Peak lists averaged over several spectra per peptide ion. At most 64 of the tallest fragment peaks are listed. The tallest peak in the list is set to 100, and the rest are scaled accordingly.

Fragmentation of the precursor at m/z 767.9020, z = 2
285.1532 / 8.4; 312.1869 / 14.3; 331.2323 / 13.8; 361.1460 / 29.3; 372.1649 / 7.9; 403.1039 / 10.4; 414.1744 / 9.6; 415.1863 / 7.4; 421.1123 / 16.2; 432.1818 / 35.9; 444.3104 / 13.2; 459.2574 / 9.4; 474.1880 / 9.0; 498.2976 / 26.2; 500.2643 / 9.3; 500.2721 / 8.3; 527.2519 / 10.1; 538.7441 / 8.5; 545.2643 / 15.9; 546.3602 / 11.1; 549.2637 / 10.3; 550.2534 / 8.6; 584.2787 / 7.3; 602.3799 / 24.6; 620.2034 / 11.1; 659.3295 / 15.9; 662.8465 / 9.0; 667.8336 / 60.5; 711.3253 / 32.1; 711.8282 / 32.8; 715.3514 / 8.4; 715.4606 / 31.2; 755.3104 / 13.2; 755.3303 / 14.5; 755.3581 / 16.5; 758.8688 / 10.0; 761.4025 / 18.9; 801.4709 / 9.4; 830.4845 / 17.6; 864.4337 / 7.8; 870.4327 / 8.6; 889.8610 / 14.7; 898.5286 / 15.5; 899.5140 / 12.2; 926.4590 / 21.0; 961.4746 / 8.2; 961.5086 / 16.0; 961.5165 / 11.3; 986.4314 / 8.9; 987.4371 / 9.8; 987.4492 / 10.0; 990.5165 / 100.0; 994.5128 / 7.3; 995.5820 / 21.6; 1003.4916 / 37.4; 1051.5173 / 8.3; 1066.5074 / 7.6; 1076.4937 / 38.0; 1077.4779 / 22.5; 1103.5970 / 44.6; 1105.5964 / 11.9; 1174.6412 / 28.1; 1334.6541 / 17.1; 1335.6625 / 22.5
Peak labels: 331.2323: y3, 361.1460: b3, 414.1744: b4-H2O, 432.1818: b4, 444.3104: y4, 527.2519: b5-H2O, 545.2643: b5, 602.3799: y6, 659.3295: y12-NH3++, 667.8336: y12++, 715.4606: y7, 758.8688: precursor-H2O++, 830.4845: y8, 990.5165: y9, 1103.5970: y10, 1174.6412: y11, 1334.6541: y12, 1335.6625: y12 13C
Sequence: TVC[+57.0215]AIC[+57.0215]DLGTLIAK [99%]
Theoretical neutral mass: 1533.7895 Da
Intensity explained: 44%
Order taken from the database: T1-V2, G9-T10, I12-K14

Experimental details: This sample is of Zea mays origin. The fragmentation method was CID.